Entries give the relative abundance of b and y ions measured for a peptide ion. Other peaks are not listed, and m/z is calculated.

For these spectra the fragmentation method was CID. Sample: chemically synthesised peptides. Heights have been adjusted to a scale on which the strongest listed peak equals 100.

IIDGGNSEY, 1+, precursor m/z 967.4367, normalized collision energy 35
398.156	2	y3
456.245	1	b5
512.199	1	y4
569.220	4	y5
570.288	19	b6
626.242	14	y6
657.320	20	b7
741.269	100	y7
786.363	90	b8
854.353	15	y8

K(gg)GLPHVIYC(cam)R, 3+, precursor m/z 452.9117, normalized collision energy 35
175.119	1	y1
300.167	2	b2
306.152	2	y4(2+)
324.185	100	b5(2+)
335.150	4	y2
355.686	9	y5(2+)
373.719	44	b6(2+)
413.251	7	b3
424.216	9	y6(2+)
430.261	18	b7(2+)
472.742	18	y7(2+)
498.213	42	y3
510.303	8	b4
511.793	4	b8(2+)
529.284	5	y8(2+)
557.795	23	y9(2+)
591.808	3	b9(2+)
611.297	85	y4
647.362	24	b5
710.365	34	y5
746.431	2	b6
944.477	1	y7

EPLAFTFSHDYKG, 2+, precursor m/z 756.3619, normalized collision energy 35
340.187	4	b3
353.661	2	y6(2+)
367.198	78	y3
411.224	8	b4
427.196	2	y7(2+)
477.719	4	y8(2+)
482.225	18	y4
515.753	3	b9(2+)
551.254	10	y9(2+)
558.292	16	b5
573.267	6	b10(2+)
586.772	17	y10(2+)
619.283	27	y5
643.314	42	y11(2+)
654.798	12	b11(2+)
659.340	14	b6
691.841	42	y12(2+)
706.315	56	y6
718.846	30	b12(2+)
806.408	10	b7
853.384	48	y7
893.440	13	b8
954.432	100	y8
1030.499	13	b9
1101.500	66	y9
1145.526	64	b10
1172.537	26	y10
1285.621	8	y11
1308.589	20	b11
1382.674	4	y12

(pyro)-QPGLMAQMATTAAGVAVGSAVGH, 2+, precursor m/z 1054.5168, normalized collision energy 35
312.167	5	y3
379.198	6	b4
383.204	10	y4
470.236	7	y5
498.267	4	y12(2+)
510.238	13	b5
527.257	21	y6
548.791	1	y13(2+)
581.275	15	b6
626.326	17	y7
634.833	5	y15(2+)
697.363	100	y8
709.334	5	b7
764.383	3	y17(2+)
796.431	26	y9
799.901	9	y18(2+)
840.374	28	b8
853.453	70	y10
865.422	19	y19(2+)
911.411	22	b9
921.964	7	y20(2+)
924.490	46	y11
950.474	5	y21(2+)
995.527	40	y12
999.001	10	y22(2+)
1012.459	18	b10
1096.575	21	y13
1184.544	11	b12
1197.622	7	y14
1255.581	41	b13
1268.659	24	y15
1312.602	15	b14
1399.700	10	y16
1411.671	75	b15
1482.708	15	b16
1527.758	3	y17
1581.776	26	b17
1598.796	8	y18
1638.798	6	b18
1725.830	1	b19
1796.867	2	b20
1895.935	6	b21
1952.957	6	b22

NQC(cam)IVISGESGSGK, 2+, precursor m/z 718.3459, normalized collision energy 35
243.109	10	b2
291.166	2	y3
311.146	1	y7(2+)
348.188	3	y4
403.139	22	b3
435.220	11	y5
460.738	7	y10(2+)
516.224	23	b4
517.280	4	y11(2+)
564.262	8	y6
597.295	8	y12(2+)
615.292	34	b5
621.284	44	y7
661.324	8	y13(2+)
708.316	100	y8
728.376	7	b6
815.408	17	b7
821.400	64	y9
872.429	5	b8
920.468	81	y10
1001.472	7	b9
1033.552	26	y11
1088.504	3	b10
1145.526	1	b11
1193.583	49	y12
1232.558	3	b12
1289.579	4	b13

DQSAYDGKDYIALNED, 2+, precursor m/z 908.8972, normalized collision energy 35
377.130	26	y3
402.162	3	b4
490.214	12	y4
490.701	3	b9(2+)
561.251	37	y5
565.225	6	b5
628.775	2	b11(2+)
664.294	20	b12(2+)
674.336	9	y6
680.252	17	b6
720.836	25	b13(2+)
737.274	2	b7
743.838	3	y13(2+)
777.857	26	b14(2+)
787.354	5	y14(2+)
837.399	6	y7
842.378	100	b15(2+)
851.384	7	y15(2+)
865.369	7	b8
952.426	4	y8
980.396	6	b9
1080.521	3	y9
1137.542	11	y10
1143.459	15	b10
1252.569	11	y11
1256.543	93	b11
1327.580	39	b12
1415.633	9	y12
1440.664	64	b13
1486.670	3	y13
1554.707	8	b14
1573.702	3	y14

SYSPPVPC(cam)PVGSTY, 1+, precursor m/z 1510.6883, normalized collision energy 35
623.304	5	y6
880.387	39	y8
888.392	3	b8
1076.508	2	y10
1084.513	6	b10
1141.535	2	b11
1173.561	100	y11
1228.567	5	b12
1260.593	17	y12
1329.614	5	b13

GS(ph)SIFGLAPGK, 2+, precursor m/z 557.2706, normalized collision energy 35
204.134	2	y2
243.158	1	y5(2+)
301.187	71	y3
372.224	100	y4
425.143	6	b4
485.308	3	y5
528.760	14	y10(2+)
542.330	22	y6
572.212	2	b5
689.398	26	y7
742.317	21	b7
802.482	1	y8
813.354	10	b8
889.514	1	y9
967.428	1	b10

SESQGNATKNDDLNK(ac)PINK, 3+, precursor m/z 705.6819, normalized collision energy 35
217.082	6	b2
261.156	9	y2
304.114	2	b3
321.203	3	y5(2+)
374.240	3	y3
378.224	11	y6(2+)
432.173	5	b4
434.766	10	y7(2+)
452.212	1	b9(2+)
471.293	75	y4
489.194	5	b5
492.280	3	y8(2+)
509.233	5	b10(2+)
549.793	3	y9(2+)
566.747	15	b11(2+)
603.237	11	b6
606.815	9	y10(2+)
624.260	27	b12(2+)
641.398	43	y5
670.862	11	y11(2+)
674.274	6	b7
680.802	31	b13(2+)
721.386	20	y12(2+)
737.824	11	b14(2+)
755.441	63	y6
756.904	31	y13(2+)
775.322	3	b8
813.926	53	y14(2+)
822.877	61	b15(2+)
842.437	56	y15(2+)
868.525	18	y7
871.403	4	b16(2+)
903.417	5	b9
906.466	18	y16(2+)
927.945	17	b17(2+)
949.982	100	y17(2+)
983.552	10	y8
984.966	23	b18(2+)
1017.460	2	b10
1098.579	4	y9
1132.487	3	b11
1212.622	4	y10
1247.513	6	b12
1360.598	5	b13
1474.641	2	b14
1644.746	1	b15

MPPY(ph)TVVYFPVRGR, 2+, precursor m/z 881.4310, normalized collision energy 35
326.153	3	b3
388.242	6	y3
487.310	2	y4
497.285	4	y8(2+)
546.819	3	y9(2+)
569.183	13	b4
584.363	100	y5
597.343	7	y10(2+)
670.231	6	b5
718.858	28	y11(2+)
731.431	88	y6
765.864	2	b12(2+)
767.384	83	y12(2+)
769.299	27	b6
815.911	65	y13(2+)
868.367	48	b7
894.494	74	y7
993.563	36	y8
1031.431	38	b8
1092.631	14	y9
1178.499	37	b9
1193.679	12	y10
1374.620	3	b11
1436.709	46	y11
1530.721	9	b12
1533.761	30	y12
1587.743	2	b13
1630.814	2	y13

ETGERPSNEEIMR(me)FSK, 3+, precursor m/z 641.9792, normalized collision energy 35
231.098	3	b2
234.145	6	y2
276.169	4	y4(2+)
287.135	4	b5(2+)
288.119	3	b3
335.661	3	b6(2+)
341.689	6	y5(2+)
379.177	5	b7(2+)
381.213	8	y3
398.231	34	y6(2+)
417.162	6	b4
436.199	3	b8(2+)
462.752	27	y7(2+)
500.720	5	b9(2+)
527.273	18	y8(2+)
551.330	24	y4
565.241	27	b10(2+)
573.263	22	b5
584.295	45	y9(2+)
621.784	13	b11(2+)
627.811	43	y10(2+)
670.315	2	b6
676.337	25	y11(2+)
682.370	46	y5
687.304	3	b12(2+)
754.388	20	y12(2+)
757.348	5	b7
772.362	10	b13(2+)
795.455	49	y6
818.909	5	y13(2+)
845.896	20	b14(2+)
847.420	100	y14(2+)
871.390	10	b8
889.412	68	b15(2+)
897.944	12	y15(2+)
924.497	24	y7
1000.433	11	b9
1053.540	4	y8
1129.476	11	b10
1242.560	2	b11